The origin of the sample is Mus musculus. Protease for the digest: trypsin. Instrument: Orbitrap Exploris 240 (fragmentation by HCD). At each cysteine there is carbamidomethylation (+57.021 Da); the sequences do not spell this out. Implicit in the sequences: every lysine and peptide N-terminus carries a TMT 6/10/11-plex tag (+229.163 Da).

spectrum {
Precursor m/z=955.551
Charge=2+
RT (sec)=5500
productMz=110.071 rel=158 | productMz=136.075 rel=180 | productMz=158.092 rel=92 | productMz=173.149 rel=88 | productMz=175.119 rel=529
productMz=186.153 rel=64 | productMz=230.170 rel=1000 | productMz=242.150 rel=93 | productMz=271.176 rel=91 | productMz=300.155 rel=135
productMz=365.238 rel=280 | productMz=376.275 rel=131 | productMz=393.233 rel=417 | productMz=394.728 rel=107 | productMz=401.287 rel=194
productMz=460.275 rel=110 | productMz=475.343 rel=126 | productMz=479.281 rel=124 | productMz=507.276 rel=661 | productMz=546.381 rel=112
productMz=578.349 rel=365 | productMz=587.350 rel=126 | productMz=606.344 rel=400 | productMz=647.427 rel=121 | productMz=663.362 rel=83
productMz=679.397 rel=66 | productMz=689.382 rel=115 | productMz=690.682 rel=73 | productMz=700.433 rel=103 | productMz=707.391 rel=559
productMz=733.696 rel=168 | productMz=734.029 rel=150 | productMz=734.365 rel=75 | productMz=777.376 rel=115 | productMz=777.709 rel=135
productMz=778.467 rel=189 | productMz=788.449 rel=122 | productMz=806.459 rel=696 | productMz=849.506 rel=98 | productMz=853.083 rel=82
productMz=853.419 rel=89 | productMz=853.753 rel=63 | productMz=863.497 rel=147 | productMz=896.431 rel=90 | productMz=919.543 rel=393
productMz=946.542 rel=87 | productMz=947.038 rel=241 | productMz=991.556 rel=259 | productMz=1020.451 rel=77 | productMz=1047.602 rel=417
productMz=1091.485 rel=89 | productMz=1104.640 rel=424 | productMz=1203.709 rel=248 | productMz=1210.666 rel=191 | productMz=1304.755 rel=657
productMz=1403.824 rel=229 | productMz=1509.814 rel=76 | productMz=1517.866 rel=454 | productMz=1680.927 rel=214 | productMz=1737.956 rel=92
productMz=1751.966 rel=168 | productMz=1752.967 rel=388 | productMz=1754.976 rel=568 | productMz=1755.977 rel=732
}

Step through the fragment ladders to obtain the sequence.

Charge 2+ and m/z 955.551 put the neutral mass of the precursor at 1909.087 Da.

Beginning at water plus a proton (19.018), read the y ions from the C-terminus:
y1 175.119: +156.101 = R
y3 401.287: +226.168 = a gap consistent with L/I + L/I
y ion 587.350: +186.063 = a gap that fits W, or A + D, or E + G (order open)
y ion 700.433: +113.083 = L/I
y ion 863.497: +163.064 = Y
y ion 991.556: +128.059 = Q
y ion 1104.640: +113.084 = L/I
y ion 1203.709: +99.069 = V
y ion 1304.755: +101.046 = T
y ion 1403.824: +99.069 = V
y ion 1517.866: +114.042 = N
Remainder from the last y ion to MH+: 392.23 = Y with the terminal +229.16

b ladder, read from the N-terminal end, beginning with a proton (1.007):
b1 393.233: +392.226 = Y with the terminal +229.16
b2 507.276: +114.043 = N
b3 606.344: +99.068 = V
b4 707.391: +101.047 = T
b5 806.459: +99.068 = V
b6 919.543: +113.084 = L/I
b7 1047.602: +128.059 = Q
b8 1210.666: +163.064 = Y
b ion 1509.814: +299.148 = a gap that fits L/I + W (order open)
Beyond the last b ion, up to the whole peptide (MH+, less water): 382.27 = residues left unassigned

What the steps support is YNVTVLQYL<gap 186.063><gap 226.168>R; they leave the rest open. Any L could be I.

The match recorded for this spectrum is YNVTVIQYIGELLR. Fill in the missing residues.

186.063 = GE (calculated 186.064)
226.168 = LL (calculated 226.168)
Peptide mass: 1909.088 Da (calculated).

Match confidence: 99%
Fragment ions:
136.075: Imm-Y
158.092: y1-NH3
175.119: y1
230.170: whole tag
242.150: int IQ
271.176: y2-NH3
300.155: int IGE
365.238: a1
393.233: b1
401.287: y3
479.281: a2
507.276: b2
578.349: a3
587.350: y5
606.344: b3
679.397: a4
689.382: b4-H2O
700.433: y6
707.391: b4
788.449: b5-H2O
806.459: b5
863.497: y7
919.543: b6
946.542: p-H2O^2+
947.038: p-NH3^2+
991.556: y8
1047.602: b7
1104.640: y9
1203.709: y10
1210.666: b8
1304.755: y11
1403.824: y12
1509.814: b11
1517.866: y13
Likely co-fragmented peptide: GQDMETEAHQNKLEEMINELAVAMTAVK, charge 4, m/z 955.25; its peaks: y1 376.275, y2 475.343, y3 546.381, y4 647.427, y5 778.467, y6 849.506, b7 1020.451, b8 1091.485